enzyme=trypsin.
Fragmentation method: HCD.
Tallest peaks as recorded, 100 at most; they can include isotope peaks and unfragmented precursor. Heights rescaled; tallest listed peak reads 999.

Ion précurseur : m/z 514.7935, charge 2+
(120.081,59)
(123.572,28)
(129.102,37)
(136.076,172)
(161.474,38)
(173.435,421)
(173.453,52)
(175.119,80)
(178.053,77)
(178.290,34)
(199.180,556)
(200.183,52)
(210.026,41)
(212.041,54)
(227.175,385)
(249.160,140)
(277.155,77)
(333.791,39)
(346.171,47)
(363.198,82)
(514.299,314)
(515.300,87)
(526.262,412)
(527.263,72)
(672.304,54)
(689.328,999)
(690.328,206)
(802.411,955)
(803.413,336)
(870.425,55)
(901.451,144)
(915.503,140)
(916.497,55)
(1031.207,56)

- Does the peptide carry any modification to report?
  No, there is none to report.

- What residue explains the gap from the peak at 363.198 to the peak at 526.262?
  Gap of 163.064 observed, consistent with residue mass 163.063 for tyrosine (Y).

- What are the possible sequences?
  LLIYYTSR [very strong, 99%]

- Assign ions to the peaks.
  175.119: y1; 363.198: y3; 526.262: y4; 689.328: y5; 802.411: y6; 227.175: b2; 346.171: y3-NH3; 672.304: y5-NH3; 199.180: a2; 249.160: int IY-CO; 277.155: int IY; 136.076: immonium Y; 200.183: a2 M+1; 527.263: y4 M+1; 690.328: y5 M+1; 803.413: y6 M+1

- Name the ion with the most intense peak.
  The m/z 689.328 peak is y5, meaning the last 5 residues (YYTSR), charge 1+.

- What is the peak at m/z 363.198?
  The peak at m/z 363.198 belongs to y3, i.e. the last 3 residues (TSR), charge 1+.

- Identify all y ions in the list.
  y1, y3, y4, y5 and y6.